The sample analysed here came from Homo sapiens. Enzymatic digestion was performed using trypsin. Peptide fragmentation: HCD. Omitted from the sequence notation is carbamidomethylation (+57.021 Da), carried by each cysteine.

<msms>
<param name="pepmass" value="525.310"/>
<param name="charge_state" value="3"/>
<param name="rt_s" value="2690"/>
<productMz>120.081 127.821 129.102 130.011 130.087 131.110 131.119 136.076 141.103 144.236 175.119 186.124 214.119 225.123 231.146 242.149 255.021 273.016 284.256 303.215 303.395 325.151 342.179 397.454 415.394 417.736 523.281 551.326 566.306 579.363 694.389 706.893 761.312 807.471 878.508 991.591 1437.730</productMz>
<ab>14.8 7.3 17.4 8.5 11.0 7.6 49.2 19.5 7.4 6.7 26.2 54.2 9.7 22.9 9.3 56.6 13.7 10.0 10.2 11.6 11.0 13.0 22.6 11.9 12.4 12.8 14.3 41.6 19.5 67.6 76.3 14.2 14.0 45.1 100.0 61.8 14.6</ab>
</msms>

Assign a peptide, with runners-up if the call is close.
LQNVQIALDYLKR [0.99]

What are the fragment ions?
m/z 136.08: Imm-Y
m/z 175.12: y1
m/z 186.12: NV-CO internal
m/z 214.12: NV internal
m/z 225.12: b2-NH3
m/z 242.15: b2
m/z 303.22: y2
m/z 342.18: QNV internal
m/z 551.33: y9-H2O^2
m/z 579.36: y4
m/z 694.39: y5
m/z 807.47: y6
m/z 878.51: y7
m/z 991.59: y8